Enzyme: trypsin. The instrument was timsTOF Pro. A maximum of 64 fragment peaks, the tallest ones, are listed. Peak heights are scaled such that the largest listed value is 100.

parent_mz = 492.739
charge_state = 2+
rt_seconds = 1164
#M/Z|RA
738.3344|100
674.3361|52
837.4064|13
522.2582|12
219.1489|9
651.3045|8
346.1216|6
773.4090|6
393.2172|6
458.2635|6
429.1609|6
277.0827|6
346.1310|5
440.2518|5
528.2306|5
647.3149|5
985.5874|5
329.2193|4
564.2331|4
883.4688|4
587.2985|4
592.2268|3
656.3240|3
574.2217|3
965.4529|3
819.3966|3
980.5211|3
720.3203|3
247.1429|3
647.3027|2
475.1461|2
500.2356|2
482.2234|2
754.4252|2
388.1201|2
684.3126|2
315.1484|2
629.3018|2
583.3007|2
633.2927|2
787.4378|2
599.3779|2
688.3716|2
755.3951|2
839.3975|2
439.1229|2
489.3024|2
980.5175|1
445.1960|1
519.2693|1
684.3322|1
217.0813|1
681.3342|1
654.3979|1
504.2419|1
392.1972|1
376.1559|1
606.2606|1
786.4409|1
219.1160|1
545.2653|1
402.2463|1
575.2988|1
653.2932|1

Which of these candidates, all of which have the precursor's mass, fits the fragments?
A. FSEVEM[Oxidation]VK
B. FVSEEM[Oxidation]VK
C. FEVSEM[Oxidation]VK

Answer: B

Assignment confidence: 99%
Annotation:
* 738.33 = y6
* 674.34 = y6-CH4SO
* 837.41 = y7
* 522.26 = y4
* 219.15 = a2
* 651.30 = y5
* 773.41 = y7-CH4SO
* 393.22 = y3
* 458.26 = y4-CH4SO
* 329.22 = y3-CH4SO
* 819.40 = y7-H2O
* 720.32 = y6-H2O
* 247.14 = b2
* 633.29 = y5-H2O
* 445.20 = internal-VSEE
* 217.08 = internal-SE
* 504.24 = y4-H2O
* 376.16 = internal-EM[Oxidation]V